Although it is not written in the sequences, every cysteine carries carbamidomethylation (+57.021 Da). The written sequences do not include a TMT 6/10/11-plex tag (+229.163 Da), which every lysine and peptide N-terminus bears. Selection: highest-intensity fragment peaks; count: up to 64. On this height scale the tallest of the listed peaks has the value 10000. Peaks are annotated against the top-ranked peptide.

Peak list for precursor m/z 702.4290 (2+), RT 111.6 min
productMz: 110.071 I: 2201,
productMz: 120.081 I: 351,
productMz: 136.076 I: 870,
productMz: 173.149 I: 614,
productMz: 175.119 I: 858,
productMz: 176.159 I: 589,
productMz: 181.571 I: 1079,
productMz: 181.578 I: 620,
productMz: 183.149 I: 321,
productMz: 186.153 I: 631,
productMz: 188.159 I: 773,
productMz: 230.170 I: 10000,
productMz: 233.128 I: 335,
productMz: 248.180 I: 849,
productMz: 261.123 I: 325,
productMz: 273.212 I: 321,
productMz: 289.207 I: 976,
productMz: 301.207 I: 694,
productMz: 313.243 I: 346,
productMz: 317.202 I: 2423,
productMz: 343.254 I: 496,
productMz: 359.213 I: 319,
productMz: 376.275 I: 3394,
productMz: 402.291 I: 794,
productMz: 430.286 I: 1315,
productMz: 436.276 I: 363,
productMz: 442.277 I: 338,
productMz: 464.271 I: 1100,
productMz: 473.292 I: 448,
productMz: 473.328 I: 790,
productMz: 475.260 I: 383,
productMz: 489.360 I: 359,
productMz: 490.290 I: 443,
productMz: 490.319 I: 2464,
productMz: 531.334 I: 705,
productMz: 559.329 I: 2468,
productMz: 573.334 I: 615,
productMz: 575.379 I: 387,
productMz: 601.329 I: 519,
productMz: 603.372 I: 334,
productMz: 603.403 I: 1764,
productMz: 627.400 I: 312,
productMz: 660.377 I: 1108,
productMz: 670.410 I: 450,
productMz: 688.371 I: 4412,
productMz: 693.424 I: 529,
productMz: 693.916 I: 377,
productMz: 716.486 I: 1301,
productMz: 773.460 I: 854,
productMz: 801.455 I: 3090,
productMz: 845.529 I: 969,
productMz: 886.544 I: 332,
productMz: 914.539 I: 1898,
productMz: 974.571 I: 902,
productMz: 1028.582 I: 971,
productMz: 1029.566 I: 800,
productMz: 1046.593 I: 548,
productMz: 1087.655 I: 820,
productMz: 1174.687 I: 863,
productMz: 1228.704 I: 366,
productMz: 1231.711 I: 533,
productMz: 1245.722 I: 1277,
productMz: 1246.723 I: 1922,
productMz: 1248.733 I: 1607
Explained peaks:
y1 +K: 376.275
y2 +N: 490.319
y3 +L: 603.403
y4 +L: 716.486
y5 +E: 845.529
y6 +E: 974.571
y7 +L: 1087.655
b1 +S: 317.202
b2 +L: 430.286
b3 +E: 559.329
b4 +E: 688.371
b5 +L: 801.455
b6 +L: 914.539
b7 +N: 1028.582
y2-NH3: 473.292
a1: 289.207
a2: 402.291
a3: 531.334
a4: 660.377
a5: 773.460
a6: 886.544
precursor-H2O^2: 693.424
precursor-NH3^2: 693.916
whole tag: 230.170
Sequences that fit:
#1 SLEELLNK | firm, 99%
Mods: only the fixed ones | Molecular formula: C57[13C]8H112N12[15N]2O19 | Calculated monoisotopic mass: 1402.8437 Da | Share of listed intensity explained: 62% | Protein match: Exocyst complex component 2 (Exoc2, Q9D4H1) | Residues whose order the peaks leave open: none

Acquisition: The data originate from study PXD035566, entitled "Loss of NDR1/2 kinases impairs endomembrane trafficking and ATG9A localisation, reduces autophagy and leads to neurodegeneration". Biological source: Mus musculus. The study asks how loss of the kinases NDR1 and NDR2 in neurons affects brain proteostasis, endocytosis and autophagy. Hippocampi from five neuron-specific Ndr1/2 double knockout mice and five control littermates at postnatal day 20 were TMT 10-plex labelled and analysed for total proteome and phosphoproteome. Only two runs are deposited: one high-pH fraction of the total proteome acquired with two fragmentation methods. Sample details: strain: C57BL/6J background; material: hippocampus; time: postnatal day 20; extract: total proteome (phospho-enrichment flow-through), high-pH reversed-phase fraction; tmt mix: 5 control and 5 Ndr1/2 double knockout hippocampi; fraction: high-pH fraction 4. The protein sample was treated with trypsin for digestion. The fragmentation method was HCD, and the measurements were made on Orbitrap Eclipse.